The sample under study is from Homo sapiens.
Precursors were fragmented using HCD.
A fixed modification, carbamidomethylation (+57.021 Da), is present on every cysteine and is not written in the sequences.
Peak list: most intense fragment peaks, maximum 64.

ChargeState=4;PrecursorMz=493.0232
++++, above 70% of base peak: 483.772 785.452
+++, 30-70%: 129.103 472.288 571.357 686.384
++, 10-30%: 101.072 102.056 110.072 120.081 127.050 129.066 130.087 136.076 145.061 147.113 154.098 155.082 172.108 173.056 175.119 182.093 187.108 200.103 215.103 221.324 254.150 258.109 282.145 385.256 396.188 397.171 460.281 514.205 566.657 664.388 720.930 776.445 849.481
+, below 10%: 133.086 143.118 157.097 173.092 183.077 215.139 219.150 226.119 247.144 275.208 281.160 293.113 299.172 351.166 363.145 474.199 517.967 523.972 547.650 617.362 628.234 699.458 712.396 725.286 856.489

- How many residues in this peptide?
  A total of 18 residues.

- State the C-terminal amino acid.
  Lysine, i.e. K.

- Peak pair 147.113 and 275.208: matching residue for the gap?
  The residue mass of lysine (K) is 128.095, which matches the gap of 128.095.

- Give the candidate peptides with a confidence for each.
    GDVGAELTRPLDKNEVKK (prob. 99%)

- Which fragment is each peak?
  147.113: y1 +K, 275.208: y2 +K, 617.362: y5 +NEV, 664.388: y11^2+, 720.930: y12^2+ +L, 785.452: y13^2+ +E, 523.972: y13^3+, 547.650: y14^3+ +A, 849.481: y15^2+ +G, 566.657: y15^3+, 173.056: b2 +GD, 129.103: y1-H2O, 130.087: y1-NH3, 776.445: y13-H2O^2+, 145.061: a2, 258.109: int. GAE, 102.056: imm E